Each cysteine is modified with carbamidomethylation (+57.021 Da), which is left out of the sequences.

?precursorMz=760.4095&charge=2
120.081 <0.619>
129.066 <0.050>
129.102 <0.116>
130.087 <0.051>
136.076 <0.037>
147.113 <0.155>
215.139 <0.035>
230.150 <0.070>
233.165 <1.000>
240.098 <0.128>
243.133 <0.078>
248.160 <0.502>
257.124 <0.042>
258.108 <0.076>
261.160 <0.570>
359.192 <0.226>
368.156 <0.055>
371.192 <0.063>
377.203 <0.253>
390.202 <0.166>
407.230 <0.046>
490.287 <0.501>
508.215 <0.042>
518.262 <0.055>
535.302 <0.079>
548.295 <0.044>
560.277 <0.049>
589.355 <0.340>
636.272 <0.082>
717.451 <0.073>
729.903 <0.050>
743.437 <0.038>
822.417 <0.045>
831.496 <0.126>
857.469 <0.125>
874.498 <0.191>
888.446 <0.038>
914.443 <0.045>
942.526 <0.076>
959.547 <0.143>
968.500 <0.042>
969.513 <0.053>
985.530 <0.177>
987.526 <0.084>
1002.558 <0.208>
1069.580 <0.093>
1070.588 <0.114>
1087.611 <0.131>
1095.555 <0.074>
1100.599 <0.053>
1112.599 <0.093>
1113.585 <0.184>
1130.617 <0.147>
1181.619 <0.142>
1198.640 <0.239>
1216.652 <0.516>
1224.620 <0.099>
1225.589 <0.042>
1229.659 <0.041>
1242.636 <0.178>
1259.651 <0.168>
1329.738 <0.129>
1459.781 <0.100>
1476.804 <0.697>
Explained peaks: y1+ +K (147.113); y2+ +T (248.160); y3+ +E (377.203); y4+ +L (490.287); y5+ +V (589.355); y7+ +NK(+43.01) (874.498); y8+ +Q (1002.558); y9+ +Q (1130.617); y10+ +E (1259.651); b2+ +FL (261.160); b3+ +E (390.202); b4+ +Q (518.262); y1-H2O+ (129.102); y1-NH3+ (130.087); y2-H2O+ (230.150); y3-H2O+ (359.192); y6-NH3+ (743.437); y7-NH3+ (857.469); y8-NH3+ (985.530); y9-H2O+ (1112.599); y9-NH3+ (1113.585); y10-NH3+ (1242.636); b7-NH3+ (914.443); a2+ (233.165); internal-LE-CO (215.139); internal-EQ-H2O (240.098); internal-LE (243.133); internal-QQ (257.124); internal-EQ (258.108); internal-LEQ (371.192); Imm-F (120.081)
Candidates, best first:
1. FLEQQNK(+43.01)VLETK - 85%
PTMs: carbamylation on K7 | Monoisotopic mass: 1518.8042 Da | Mass error: +0.2 ppm | Matched intensity: 64% | Backbone bonds with an ion: 9 of 11 | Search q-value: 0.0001 | Taxon: Homo sapiens | Stretches of unproven order: F1-L2, N6-K7

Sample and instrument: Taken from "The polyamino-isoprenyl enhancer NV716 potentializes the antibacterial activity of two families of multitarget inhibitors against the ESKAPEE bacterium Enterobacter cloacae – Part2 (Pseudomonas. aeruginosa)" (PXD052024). Sampled organism(s): Pseudomonas aeruginosa BWHPSA046. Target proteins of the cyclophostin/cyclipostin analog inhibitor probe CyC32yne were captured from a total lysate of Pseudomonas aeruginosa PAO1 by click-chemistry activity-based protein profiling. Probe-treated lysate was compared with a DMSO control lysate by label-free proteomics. Conditions of this sample: strain: PAO1; material: total cell lysate; extract: streptavidin enrichment of desthiobiotin-clicked proteins. Enzyme: trypsin. Note that the instrument was Q Exactive Plus. Fragment m/z values are singly charged equivalents where a charge could be assigned, and as recorded otherwise.